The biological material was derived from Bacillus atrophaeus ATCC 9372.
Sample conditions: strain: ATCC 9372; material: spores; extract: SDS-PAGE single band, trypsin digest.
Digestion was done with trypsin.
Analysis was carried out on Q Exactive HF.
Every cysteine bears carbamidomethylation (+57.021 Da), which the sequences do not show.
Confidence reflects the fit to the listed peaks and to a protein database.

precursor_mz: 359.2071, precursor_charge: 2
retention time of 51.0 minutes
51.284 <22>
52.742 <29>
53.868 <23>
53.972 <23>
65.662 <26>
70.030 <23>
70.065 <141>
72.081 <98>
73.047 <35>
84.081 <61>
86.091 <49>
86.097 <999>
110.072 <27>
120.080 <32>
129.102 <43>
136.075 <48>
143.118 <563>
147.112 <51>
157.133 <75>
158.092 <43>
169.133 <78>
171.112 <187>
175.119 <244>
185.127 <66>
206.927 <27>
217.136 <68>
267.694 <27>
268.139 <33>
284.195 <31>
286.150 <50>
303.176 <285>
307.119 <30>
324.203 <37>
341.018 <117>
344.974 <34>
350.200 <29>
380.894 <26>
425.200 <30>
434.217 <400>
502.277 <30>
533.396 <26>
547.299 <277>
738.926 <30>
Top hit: GLLMGAR [0.99]
Formula: C30H56N10O8S
Monoisotopic mass: 716.4003 Da
Intensity explained: 68%
Cleavages seen: 4 of 6
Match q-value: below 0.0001
Protein: Dihydroxyacetone/glyceraldehyde kinase (BATR1942_05715, A0ABM5LWF2)
Taxon: Bacillus atrophaeus
Precursor neutral mass: 716.400 Da
Explained peaks: 86.10 (immonium L/I) | 143.12 (a2) | 158.09 (y1-NH3) | 171.11 (b2) | 175.12 (y1) | 284.20 (b3) | 286.15 (y3-NH3) | 303.18 (y3) | 350.20 (p-H2O++) | 434.22 (y4) | 547.30 (y5)